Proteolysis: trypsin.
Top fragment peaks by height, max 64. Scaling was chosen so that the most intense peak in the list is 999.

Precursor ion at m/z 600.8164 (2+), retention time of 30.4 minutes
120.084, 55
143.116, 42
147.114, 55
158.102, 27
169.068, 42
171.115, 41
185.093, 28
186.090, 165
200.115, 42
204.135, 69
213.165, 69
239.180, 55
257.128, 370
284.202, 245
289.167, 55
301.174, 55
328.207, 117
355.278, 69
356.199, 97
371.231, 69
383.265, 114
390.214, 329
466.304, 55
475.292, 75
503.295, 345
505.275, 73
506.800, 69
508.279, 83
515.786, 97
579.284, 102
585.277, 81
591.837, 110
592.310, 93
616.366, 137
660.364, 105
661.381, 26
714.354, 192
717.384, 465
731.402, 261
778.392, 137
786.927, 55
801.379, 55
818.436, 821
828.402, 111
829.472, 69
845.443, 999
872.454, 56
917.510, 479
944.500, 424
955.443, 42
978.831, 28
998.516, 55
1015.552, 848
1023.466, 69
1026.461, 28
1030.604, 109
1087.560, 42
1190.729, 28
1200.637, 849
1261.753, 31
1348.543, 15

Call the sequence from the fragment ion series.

In neutral form, the 2+ precursor at m/z 600.8164 has a mass of 1199.618 Da.

y ions, from the C-terminus, starting at water plus a proton (19.018):
y2 289.167: +270.149 = a gap (could be N + R, in either order)
y3 390.214: +101.047 = T
y4 503.295: +113.081 = L/I
y5 616.366: +113.071 = L/I
y6 731.402: +115.036 = D
y7 845.443: +114.041 = N
y8 944.500: +99.057 = V
y9 1015.552: +71.052 = A
Remainder from the last y ion to MH+: 185.07 = a gap (could be A + N, or G + Q, in either order)

For the b series, read from the N-terminus and start from a proton (1.007):
b2 186.090: +185.083 = a gap (could be A + N, or G + Q, in either order)
b3 257.128: +71.038 = A
b4 356.199: +99.071 = V
b6 585.277: +229.078 = a gap (could be D + N, in either order)

Together the steps give [gap 185.083]AVNDLLT[gap 270.149], with each open stretch written as its mass. Read L as L or I.

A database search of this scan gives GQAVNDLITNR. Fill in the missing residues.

185.083 Da is GQ, whose residues add up to 185.080.
270.149 Da is NR, whose residues add up to 270.144.
Whole peptide: calculated 1199.626 Da, measured 1199.618.

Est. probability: 99%
Annotation: 143.12: internal-AV-28, 171.12: internal-AV, 186.09: b2, 257.13: b3, 289.17: y2, 356.20: b4, 390.21: y3, 503.30: y4, 508.28: y9^2, 585.28: b6, 591.84: prec-18^2, 592.31: prec-17^2, 616.37: y5, 714.35: y6-17, 731.40: y6, 828.40: y7-17, 845.44: y7, 944.50: y8, 998.52: y9-17, 1015.55: y9, 1200.64: prec